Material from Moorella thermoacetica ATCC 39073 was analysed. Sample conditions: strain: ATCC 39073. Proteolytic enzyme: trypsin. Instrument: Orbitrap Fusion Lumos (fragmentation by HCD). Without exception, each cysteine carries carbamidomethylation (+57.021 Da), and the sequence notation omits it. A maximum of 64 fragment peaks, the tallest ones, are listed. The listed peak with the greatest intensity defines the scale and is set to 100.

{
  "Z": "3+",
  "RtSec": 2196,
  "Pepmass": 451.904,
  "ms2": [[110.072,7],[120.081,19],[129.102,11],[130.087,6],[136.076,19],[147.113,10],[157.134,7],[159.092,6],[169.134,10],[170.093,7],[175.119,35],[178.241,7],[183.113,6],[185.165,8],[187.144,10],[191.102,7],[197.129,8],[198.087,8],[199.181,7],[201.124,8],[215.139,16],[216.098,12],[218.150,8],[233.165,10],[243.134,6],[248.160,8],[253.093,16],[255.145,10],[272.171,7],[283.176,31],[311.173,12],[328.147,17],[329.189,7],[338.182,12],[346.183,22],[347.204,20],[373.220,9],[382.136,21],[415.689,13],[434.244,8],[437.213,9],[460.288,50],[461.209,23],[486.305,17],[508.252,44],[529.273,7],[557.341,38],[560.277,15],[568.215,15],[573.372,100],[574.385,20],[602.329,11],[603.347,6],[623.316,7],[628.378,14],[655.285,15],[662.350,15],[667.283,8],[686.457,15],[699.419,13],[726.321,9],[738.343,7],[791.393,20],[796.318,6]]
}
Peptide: HDLAAM[Oxidation]AAAITPR
Confidence in the match: almost certain
Mods: oxidation on M6
Formula: C57H96N18O18S
Backbone bonds with an ion: 10 of 12
Fragment annotation:
110.072  imm. H
175.119  y1
253.093  b2
255.145  y2-17
272.171  y2
328.147  b6^2
338.182  a3
373.220  y3
437.213  b4
486.305  y4
508.252  b5
557.341  y5
628.378  y6
655.285  b6
699.419  y7
726.321  b7
Likely interfering peptide: DHEWVEVDGNR/3 at m/z 452.54, with y3 346.183, b3 382.136, y4 461.209, y5 560.277, b4 568.215, b5 667.283